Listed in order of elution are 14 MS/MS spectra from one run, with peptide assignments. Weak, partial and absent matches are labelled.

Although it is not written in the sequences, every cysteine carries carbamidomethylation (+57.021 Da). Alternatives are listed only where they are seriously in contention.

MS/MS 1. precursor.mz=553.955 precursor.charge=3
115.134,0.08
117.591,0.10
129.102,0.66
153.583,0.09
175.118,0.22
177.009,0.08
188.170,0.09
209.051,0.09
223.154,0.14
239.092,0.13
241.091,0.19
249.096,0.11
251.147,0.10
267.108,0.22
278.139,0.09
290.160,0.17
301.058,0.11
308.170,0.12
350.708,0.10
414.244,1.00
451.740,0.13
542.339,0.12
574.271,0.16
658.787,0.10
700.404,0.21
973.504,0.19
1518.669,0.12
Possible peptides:
#1 GLHEHLASN(+0.98)GTKPAAR - 90%
Monoisotopic mass: 1658.8489 Da
Protein match: 3-dehydroquinate dehydratase (aroQ, A0A0K2GD24)
Organism: Nitrospira moscoviensis
Fragment assignments: y1 175.118, internal-LH-CO 223.154, internal-HE-H2O 249.096, internal-LH 251.147, internal-HE 267.108, b3-H2O 290.160, b3 308.170, y7 2+ 350.708, y4 414.244, y9 2+ 451.740, y5 542.339, b5 574.271, y7 700.404, y10 973.504

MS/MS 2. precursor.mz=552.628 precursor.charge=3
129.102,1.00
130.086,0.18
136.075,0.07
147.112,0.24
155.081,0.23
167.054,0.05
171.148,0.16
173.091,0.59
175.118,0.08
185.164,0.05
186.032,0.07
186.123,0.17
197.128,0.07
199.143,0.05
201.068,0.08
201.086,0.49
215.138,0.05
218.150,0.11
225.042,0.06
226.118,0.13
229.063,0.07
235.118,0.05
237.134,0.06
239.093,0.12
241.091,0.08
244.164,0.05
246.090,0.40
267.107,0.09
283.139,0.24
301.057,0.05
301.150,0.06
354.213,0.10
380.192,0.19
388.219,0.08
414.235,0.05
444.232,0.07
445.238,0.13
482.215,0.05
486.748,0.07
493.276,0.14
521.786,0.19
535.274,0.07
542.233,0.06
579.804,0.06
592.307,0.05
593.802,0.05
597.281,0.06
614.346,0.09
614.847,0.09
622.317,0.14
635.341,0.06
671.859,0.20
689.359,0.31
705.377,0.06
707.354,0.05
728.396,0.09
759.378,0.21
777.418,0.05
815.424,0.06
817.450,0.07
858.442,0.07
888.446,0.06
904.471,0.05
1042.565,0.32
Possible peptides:
#1 AELN(+0.98)GKPQKPFGPSGK - 90%
Monoisotopic mass: 1654.8679 Da
Protein match: Cytoskeleton protein RodZ-like C-terminal domain-containing protein (NITMOv2_3687, A0A0K2GGV8)
Organism: Nitrospira moscoviensis
Fragment assignments: y1-H2O 129.102, y1-NH3 130.086, y1 147.112, a2 173.091, y2-H2O 186.123, b2 201.086, internal-N(+0.98)GK 301.150, internal-KPQ 354.213, y4 388.219, internal-LN(+0.98)GK 414.235, y5 445.238, y10 2+ 521.786, y6 592.307, b6-NH3 597.281, y12 2+ 614.346, y12 2+ isotope 614.847, y13 2+ 671.859, y7 689.359, y14 2+ 728.396, y8 817.450, y10 1042.565

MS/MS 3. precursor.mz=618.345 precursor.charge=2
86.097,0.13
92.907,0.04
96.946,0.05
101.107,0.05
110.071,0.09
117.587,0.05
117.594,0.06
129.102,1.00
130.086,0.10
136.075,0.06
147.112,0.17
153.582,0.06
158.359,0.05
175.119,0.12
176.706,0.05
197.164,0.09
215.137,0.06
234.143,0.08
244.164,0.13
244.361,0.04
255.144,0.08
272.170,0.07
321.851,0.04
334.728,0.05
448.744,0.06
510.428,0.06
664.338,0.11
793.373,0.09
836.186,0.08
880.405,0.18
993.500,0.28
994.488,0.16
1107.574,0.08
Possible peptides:
#1 KILSEYTQPR at M+1 - 99%
Monoisotopic mass: 1233.6717 Da
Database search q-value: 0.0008
Protein match: Cytochrome c-552/4 domain-containing protein (NITMOv2_3615, A0A0K2GHB7)
Organism: Nitrospira moscoviensis
Fragment assignments: immonium L/I 86.097, a1 101.107, immonium Y 136.075, y1 175.119, y2-NH3 255.144, y2 272.170, y5 664.338, y6 793.373, y7 880.405, y8 993.500

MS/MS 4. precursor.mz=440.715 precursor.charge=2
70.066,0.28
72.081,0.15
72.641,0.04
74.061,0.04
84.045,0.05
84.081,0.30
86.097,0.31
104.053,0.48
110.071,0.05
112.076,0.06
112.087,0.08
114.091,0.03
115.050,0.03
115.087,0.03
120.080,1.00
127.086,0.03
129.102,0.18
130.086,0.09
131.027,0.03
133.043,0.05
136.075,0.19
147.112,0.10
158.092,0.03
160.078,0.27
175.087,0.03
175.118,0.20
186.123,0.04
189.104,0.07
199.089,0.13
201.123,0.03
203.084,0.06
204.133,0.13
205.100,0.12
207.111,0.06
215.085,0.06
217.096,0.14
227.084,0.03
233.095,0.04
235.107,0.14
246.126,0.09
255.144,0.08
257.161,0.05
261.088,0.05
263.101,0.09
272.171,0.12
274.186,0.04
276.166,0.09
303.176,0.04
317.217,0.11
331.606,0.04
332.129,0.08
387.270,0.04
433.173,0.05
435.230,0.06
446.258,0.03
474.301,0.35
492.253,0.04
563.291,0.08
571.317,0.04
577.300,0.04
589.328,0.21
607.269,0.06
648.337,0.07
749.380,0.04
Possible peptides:
#1 MTAMEIGK - 98%
Monoisotopic mass: 879.4194 Da
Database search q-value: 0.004
Protein match: SnoaL-like domain-containing protein (NITMOv2_0441, A0A0K2G8F3)
Organism: Nitrospira moscoviensis
Fragment assignments: immonium T 74.061, immonium E-H2O 84.045, immonium K-NH3 84.081, immonium L/I 86.097, immonium M 104.053, y1-H2O 129.102, y1-NH3 130.086, y1 147.112, y2-H2O 186.123, y2 204.133, a2 205.100, b2-H2O 215.085, b2 233.095, y3 317.217, internal-AME 332.129, internal-TAME 433.173, y4 446.258, y5 577.300, y6 648.337, y7 749.380

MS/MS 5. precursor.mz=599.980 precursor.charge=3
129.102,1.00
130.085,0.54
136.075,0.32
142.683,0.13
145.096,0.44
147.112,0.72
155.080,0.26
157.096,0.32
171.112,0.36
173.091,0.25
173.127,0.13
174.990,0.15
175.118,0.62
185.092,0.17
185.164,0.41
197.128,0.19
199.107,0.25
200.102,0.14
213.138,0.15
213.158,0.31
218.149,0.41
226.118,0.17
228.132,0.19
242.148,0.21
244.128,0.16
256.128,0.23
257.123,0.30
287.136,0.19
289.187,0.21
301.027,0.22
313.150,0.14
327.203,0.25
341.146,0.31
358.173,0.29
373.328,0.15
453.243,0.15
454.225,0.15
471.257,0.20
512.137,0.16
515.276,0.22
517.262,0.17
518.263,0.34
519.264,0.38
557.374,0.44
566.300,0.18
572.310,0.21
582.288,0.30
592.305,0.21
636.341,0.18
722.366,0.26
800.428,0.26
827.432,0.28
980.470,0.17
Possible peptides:
#1 TPGVGEHQLHINPQ(+0.98)AAK - 60%
Fragment assignments: y1-H2O 129.102, y1-NH3 130.085, y3 2+ 145.096, y1 147.112, a2 171.112, b2 199.107, y2 218.149, a3 228.132, b3 256.128, y3 289.187, internal-NPQ(+0.98) 341.146, internal-INPQ(+0.98) 454.225, y5 515.276, y13 2+ 722.366

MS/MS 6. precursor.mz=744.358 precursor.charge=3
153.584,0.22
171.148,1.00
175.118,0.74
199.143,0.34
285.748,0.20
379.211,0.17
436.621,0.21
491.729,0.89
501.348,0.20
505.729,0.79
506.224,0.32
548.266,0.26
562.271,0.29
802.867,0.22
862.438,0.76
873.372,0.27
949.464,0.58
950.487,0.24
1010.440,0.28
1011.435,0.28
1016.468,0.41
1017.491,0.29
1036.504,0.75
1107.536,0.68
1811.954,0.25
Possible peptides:
#1 VVCQDRDHLASSPYQGIER at M+1 - 90%
Monoisotopic mass: 2229.0597 Da
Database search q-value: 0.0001
Protein match: Putative Glycosyl transferase, group 1 (NITMOv2_3491, A0A0K2GG01)
Organism: Nitrospira moscoviensis
Fragment assignments: a2 171.148, y1 175.118, b2 199.143, b8 2+ 505.729, b9 2+ 562.271, y7 862.438, b7 873.372, y8 949.464, b8 1010.440, b8 isotope 1011.435, y17 2+ 1016.468, y9 1036.504, y10 1107.536

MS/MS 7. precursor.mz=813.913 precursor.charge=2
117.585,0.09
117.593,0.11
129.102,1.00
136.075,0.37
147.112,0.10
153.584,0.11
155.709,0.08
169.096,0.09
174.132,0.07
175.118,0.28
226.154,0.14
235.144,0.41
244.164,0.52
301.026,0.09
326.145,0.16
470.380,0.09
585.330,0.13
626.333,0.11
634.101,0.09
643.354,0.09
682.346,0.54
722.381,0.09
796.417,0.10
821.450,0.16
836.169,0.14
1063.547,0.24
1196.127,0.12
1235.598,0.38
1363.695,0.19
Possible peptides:
#1 YVKGDGGQVAELAYR at M+1 - 90%
Monoisotopic mass: 1624.8209 Da
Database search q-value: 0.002
Protein match: Glycogen operon protein GlgX-like protein (glgX, A0A0K2GH55)
Organism: Nitrospira moscoviensis
Fragment assignments: immonium Y 136.075, y1 175.118, a2 235.144, y13 2+ 682.346, y6 722.381, y7 821.450, y10 1063.547, y12 1235.598, y13 1363.695

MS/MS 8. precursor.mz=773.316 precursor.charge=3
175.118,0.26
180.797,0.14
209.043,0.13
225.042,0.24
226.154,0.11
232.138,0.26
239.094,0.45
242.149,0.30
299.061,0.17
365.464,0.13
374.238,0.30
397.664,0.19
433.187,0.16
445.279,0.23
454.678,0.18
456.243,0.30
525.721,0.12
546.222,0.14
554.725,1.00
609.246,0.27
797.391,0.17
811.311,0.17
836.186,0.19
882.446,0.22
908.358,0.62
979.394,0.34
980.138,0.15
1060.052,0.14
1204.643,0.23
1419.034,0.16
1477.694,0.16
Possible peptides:
#1 M(+15.99)AHTHAEAGADMVAPSDMMDGR at M+1 - 85%
Monoisotopic mass: 2315.9392 Da
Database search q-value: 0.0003
Protein match: Delta-aminolevulinic acid dehydratase (hemB, A0A0K2GB49)
Organism: Nitrospira moscoviensis
Fragment assignments: y1 175.118, y2 232.138, b7 2+ 397.664, b8 2+ 433.187, y8 2+ 454.678, b11 2+ 554.725, y5 609.246, y7 811.311, y8 908.358, y9 979.394

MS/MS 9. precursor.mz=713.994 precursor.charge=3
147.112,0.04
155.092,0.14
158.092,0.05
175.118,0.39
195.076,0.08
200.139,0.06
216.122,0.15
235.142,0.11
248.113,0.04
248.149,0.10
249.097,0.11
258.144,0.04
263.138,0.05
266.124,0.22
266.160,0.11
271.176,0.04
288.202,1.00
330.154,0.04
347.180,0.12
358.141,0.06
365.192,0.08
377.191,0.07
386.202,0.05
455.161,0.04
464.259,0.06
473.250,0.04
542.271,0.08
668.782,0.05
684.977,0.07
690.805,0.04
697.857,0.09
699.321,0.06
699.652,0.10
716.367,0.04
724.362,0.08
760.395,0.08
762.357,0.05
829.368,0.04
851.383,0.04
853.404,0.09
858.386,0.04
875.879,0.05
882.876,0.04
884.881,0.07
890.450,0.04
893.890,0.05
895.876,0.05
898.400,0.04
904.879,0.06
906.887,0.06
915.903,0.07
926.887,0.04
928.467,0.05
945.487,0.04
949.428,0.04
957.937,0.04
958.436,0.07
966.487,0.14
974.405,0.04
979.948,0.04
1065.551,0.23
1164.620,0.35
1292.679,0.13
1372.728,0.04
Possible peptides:
#1 HKEGYFPVAPTDTQQDIR, carrying a calcium ion in place of two protons (+37.947 Da) at an undetermined site - 40%
Fragment assignments: y1-NH3 158.092, y1 175.118, b2-H2O 248.149, b2 266.160, y2-NH3 271.176, y2 288.202, b3-H2O 377.191, y3-NH3 386.202, b12 2+ 690.805, y6 760.395, b6 762.357, b16 2+ 926.887

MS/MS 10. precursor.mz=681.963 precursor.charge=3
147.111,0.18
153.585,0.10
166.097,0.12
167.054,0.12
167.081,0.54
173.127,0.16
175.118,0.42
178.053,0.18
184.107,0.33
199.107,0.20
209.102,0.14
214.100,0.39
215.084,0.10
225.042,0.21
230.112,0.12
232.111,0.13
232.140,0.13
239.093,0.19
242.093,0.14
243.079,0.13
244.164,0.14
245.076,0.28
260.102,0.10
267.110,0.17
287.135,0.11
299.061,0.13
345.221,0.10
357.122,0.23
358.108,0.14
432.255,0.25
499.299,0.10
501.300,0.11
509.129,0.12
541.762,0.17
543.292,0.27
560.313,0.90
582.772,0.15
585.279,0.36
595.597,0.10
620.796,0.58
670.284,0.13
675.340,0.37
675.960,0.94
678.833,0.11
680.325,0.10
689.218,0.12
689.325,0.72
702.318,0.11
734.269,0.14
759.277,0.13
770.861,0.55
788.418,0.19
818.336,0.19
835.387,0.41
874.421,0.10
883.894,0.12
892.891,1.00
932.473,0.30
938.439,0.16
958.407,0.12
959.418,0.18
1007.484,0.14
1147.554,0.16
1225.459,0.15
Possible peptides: no reliable match

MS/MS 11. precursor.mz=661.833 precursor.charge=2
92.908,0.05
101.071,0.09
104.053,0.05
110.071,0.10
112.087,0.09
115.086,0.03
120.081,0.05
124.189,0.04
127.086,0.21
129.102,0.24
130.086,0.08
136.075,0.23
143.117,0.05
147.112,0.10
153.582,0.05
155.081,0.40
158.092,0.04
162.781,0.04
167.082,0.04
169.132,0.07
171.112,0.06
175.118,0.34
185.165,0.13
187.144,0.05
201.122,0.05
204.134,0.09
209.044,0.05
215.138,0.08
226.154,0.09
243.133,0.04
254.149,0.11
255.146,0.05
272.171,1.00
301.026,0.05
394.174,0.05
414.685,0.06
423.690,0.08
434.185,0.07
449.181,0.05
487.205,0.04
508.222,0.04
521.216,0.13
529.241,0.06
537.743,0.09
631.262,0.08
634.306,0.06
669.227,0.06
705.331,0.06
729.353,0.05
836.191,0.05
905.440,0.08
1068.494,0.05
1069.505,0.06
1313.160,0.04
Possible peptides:
#1 GPVYSLALSDDGK at M+1 - 99%
Monoisotopic mass: 1320.6561 Da
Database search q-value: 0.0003
Protein match: Uncharacterized protein (NITMOv2_1067, A0A0K2G969)
Organism: Nitrospira moscoviensis
Fragment assignments: a2 127.086, y1-H2O 129.102, y1-NH3 130.086, immonium Y 136.075, y1 147.112, b2 155.081, y2 204.134, a3 226.154, b3 254.149, y4 434.185, y5 521.216, y6 634.306, y7 705.331, y9 905.440

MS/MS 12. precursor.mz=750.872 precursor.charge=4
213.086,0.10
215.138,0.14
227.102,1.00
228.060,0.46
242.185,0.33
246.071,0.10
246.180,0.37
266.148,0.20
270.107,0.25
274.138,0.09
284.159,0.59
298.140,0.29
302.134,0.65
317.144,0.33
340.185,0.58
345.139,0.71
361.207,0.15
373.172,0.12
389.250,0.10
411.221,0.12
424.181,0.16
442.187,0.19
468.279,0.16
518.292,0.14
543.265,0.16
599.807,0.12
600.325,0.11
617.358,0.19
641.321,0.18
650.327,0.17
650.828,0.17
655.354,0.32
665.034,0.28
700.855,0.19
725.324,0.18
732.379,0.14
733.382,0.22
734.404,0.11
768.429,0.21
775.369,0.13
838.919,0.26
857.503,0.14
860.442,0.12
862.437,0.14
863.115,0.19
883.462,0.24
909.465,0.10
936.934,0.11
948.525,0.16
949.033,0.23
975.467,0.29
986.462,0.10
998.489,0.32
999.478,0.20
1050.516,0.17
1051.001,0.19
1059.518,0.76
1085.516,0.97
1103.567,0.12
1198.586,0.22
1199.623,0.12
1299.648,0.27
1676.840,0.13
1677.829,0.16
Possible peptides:
#1 (+43.01)-SDVAPEIKPGDTAPDFTLKDQDQKDVK - 35%
Fragment assignments: b2-H2O 228.060, b2 246.071, y2 246.180, internal-PGD 270.107, internal-APE 298.140, a3 317.144, internal-PEI 340.185, b3 345.139, y3 361.207, internal-APEI 411.221, internal-PGDTA 442.187, internal-PEIK 468.279, y5-NH3 600.325, y5 617.358, y6 732.379, y14 2+ 838.919, y7 860.442, y23 3+ 862.437, y8 975.467, y19-H2O 2+ 1050.516, y19-NH3 2+ 1051.001, y19 2+ 1059.518, y9 1103.567, y10-NH3 1199.623, y14 1676.840, y14 isotope 1677.829

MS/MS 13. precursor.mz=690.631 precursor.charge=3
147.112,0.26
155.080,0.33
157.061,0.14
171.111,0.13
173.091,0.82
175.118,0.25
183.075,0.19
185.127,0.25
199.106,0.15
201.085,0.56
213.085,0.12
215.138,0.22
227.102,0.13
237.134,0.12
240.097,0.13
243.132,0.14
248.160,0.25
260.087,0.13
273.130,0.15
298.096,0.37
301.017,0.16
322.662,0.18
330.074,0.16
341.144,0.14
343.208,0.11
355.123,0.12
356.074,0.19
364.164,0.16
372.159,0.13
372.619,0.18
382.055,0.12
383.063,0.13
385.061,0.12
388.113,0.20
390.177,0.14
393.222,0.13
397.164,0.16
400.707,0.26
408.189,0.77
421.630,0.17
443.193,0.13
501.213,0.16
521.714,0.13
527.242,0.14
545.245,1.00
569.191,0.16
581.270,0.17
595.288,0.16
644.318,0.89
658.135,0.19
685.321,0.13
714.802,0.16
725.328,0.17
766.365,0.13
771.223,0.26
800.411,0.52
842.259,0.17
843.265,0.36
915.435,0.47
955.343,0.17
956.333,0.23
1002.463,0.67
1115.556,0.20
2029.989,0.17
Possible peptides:
#1 AEQEM(+15.99)LALLSDGVVHCTK plus an iron(III) ion in place of three protons (+52.911 Da), site not determined - 90%
Protein match: Bacterioferritin (bfrB, A0A0K2G8K8)
Organism: Nitrospira moscoviensis
Fragment assignments: y1 147.112, a2 173.091, b2-H2O 183.075, internal-LA 185.127, b2 201.085, internal-VH 237.134, y2 248.160, internal-SDG 260.087, y4 2+ 273.130, internal-HC 298.096, y5 2+ 322.662, y3-H2O 390.177, internal-GVVH 393.222, internal-VHC 397.164, y7 2+ 400.707, y3 408.189, y4-H2O 527.242, y4 545.245, y5 644.318, b5 658.135, b6 771.223, y7 800.411, b7 842.259, y8 915.435, b8 955.343, y9 1002.463, y10 1115.556

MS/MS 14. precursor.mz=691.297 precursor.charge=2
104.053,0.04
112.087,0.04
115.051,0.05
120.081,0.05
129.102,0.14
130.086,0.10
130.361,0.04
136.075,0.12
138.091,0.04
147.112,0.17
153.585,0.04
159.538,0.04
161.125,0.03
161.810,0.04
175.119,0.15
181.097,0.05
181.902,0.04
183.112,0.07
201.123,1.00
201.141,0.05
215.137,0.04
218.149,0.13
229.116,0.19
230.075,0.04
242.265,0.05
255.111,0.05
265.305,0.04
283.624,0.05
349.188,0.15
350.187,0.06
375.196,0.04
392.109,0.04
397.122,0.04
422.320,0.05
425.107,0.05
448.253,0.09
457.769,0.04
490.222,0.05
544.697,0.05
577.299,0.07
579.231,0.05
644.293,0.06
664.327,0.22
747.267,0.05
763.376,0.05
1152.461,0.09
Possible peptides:
#1 DLGGDCWEVMAK at M+1 - 99%
Monoisotopic mass: 1379.5850 Da
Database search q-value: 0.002
Protein match: S-adenosylmethionine:tRNA ribosyltransferase-isomerase (queA, A0A0K2G8N3)
Organism: Nitrospira moscoviensis
Fragment assignments: immonium M 104.053, internal-GG 115.051, y1-H2O 129.102, y1-NH3 130.086, y1 147.112, a2 201.123, y2 218.149, b2 229.116, internal-GGD 230.075, y3 349.188, y4 448.253, y5 577.299, y6 763.376, y10 1152.461

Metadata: Sampled organism(s): Nitrospira moscoviensis. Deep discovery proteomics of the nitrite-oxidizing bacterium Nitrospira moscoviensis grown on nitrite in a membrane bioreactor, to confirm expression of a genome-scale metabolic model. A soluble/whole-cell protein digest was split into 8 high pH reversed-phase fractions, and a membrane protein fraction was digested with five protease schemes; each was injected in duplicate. Recorded for this sample: run type: fraction series; strain: M-1; genome: NZ_CP011801.1; material: cells; medium: NOB mineral salts medium with nitrite; setting: membrane bioreactor, steady state; extract: soluble protein fraction, high pH reversed-phase fractionated; fraction: high pH fraction 3. The digestion used trypsin. Tandem mass spectra were obtained on Q Exactive.